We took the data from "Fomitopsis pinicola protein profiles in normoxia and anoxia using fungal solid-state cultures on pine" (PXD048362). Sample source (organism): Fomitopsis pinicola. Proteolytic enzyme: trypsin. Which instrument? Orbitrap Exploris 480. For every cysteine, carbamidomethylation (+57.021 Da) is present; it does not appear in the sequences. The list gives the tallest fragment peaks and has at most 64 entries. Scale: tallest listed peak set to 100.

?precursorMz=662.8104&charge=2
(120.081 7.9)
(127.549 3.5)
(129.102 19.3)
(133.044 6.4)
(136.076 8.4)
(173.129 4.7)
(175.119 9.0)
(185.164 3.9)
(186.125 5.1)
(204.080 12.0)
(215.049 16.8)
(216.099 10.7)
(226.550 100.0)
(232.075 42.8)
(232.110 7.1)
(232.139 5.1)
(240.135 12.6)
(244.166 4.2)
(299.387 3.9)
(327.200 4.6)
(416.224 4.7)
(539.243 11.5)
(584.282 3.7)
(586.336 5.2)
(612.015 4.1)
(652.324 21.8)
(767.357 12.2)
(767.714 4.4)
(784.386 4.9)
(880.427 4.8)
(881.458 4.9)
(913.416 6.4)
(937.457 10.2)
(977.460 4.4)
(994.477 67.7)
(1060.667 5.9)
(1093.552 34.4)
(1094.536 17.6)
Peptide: ACVGGLDICFGR
P(correct): 0.99
Other candidates: n/a
Mods: only the fixed ones
Share of listed intensity explained: 49%
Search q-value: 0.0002
Measured neutral mass: 1323.606 Da
Peak assignments: 175.12 = y1, 232.14 = y2, 539.24 = y4, 652.32 = y5, 767.36 = y6, 880.43 = y7, 937.46 = y8, 994.48 = y9, 1093.55 = y10, 232.08 = b2, 977.46 = y9-NH3, 204.08 = a2, 327.20 = int. VGGL, 120.08 = F immonium, 133.04 = C(cam) immonium